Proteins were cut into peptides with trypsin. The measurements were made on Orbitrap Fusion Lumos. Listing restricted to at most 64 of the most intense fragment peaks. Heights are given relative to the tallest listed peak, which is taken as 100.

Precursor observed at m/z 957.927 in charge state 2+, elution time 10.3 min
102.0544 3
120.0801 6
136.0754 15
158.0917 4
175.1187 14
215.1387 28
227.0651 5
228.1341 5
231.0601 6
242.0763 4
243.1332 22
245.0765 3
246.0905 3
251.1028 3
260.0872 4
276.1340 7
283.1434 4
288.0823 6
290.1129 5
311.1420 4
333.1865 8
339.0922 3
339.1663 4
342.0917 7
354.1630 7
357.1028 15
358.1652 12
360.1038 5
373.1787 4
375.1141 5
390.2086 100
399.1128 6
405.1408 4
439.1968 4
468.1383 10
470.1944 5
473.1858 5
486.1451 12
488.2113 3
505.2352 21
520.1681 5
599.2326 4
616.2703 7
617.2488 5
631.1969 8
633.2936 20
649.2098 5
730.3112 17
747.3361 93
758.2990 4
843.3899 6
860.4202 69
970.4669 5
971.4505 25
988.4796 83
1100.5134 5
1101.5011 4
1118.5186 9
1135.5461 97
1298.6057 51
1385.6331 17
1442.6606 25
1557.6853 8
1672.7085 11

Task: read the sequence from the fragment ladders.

Since the precursor at m/z 957.927 has charge 2+, its neutral mass is 1913.839 Da.

y series, C-terminal residue first, counted from water plus a proton (19.018):
y1 175.1187: +156.1009 = R
y3 333.1865: +158.0678 = a gap that could be A + S, or G + T
y4 390.2086: +57.0221 = G
y5 505.2352: +115.0266 = D
y6 633.2936: +128.0584 = Q
y7 747.3361: +114.0425 = N
y8 860.4202: +113.0841 = L/I
y9 988.4796: +128.0594 = Q
y10 1135.5461: +147.0665 = F
y11 1298.6057: +163.0596 = Y
y12 1385.6331: +87.0274 = S
y13 1442.6606: +57.0275 = G
y14 1557.6853: +115.0247 = D
y15 1672.7085: +115.0232 = D
End of the y ladder to MH+: 242.14 = a gap that could be E + L/I, or K + N

In the b series, reading runs from the N-terminus and begins at a proton (1.007):
b2 243.1332: +242.1259 = a gap that could be E + L/I, or K + N
b4 473.1858: +230.0526 = tentatively D + D

Together the steps give [242.1259 Da]DDGSYFQLNQDG[158.0678 Da]R, with each open stretch written as its mass. L stands for leucine or isoleucine, which have the same mass.

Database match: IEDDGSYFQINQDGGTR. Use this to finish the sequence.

Gap 242.1259 -> IE (242.127)
Gap 158.0678 -> GT (158.069)
Calculated mass 1913.839 Da; observed 1913.839 Da.

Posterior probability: 99%
Interpreted peaks:
102.0544	Imm-E
120.0801	Imm-F
136.0754	Imm-Y
158.0917	y1-NH3
175.1187	y1
215.1387	a2
227.0651	internal-ED-H2O
228.1341	internal-IN
231.0601	internal-DD
242.0763	internal-DGS-H2O
243.1332	b2
245.0765	internal-ED
251.1028	internal-SY
260.0872	internal-DGS
276.1340	internal-FQ
288.0823	internal-DDG
333.1865	y3
342.0917	internal-EDD-H2O
360.1038	internal-EDD
373.1787	y4-NH3
375.1141	internal-DDGS
390.2086	y4
439.1968	internal-YFQ
473.1858	b4
488.2113	y5-NH3
505.2352	y5
599.2326	b6-H2O
616.2703	y6-NH3
633.2936	y6
730.3112	y7-NH3
747.3361	y7
843.3899	y8-NH3
860.4202	y8
970.4669	y9-H2O
971.4505	y9-NH3
988.4796	y9
1118.5186	y10-NH3
1135.5461	y10
1298.6057	y11
1385.6331	y12
1442.6606	y13
1557.6853	y14
1672.7085	y15